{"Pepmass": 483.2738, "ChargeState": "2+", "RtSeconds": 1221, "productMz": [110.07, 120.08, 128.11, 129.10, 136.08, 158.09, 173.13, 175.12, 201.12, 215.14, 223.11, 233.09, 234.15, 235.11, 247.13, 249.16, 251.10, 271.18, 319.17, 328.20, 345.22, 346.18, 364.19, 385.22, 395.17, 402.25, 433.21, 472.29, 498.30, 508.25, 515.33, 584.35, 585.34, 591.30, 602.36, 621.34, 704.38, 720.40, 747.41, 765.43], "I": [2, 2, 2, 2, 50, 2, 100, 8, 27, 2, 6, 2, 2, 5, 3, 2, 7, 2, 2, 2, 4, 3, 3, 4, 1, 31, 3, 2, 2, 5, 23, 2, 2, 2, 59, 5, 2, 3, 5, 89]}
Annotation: none
Likeliest peptide: no confident match

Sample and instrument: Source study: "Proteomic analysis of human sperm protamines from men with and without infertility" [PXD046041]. Taxon: Homo sapiens. Conditions of this sample: material: sperm; extract: acid-extracted protamines, gel bands of protamine 1 and 2. Digestion: trypsin. Run on Orbitrap Fusion Lumos.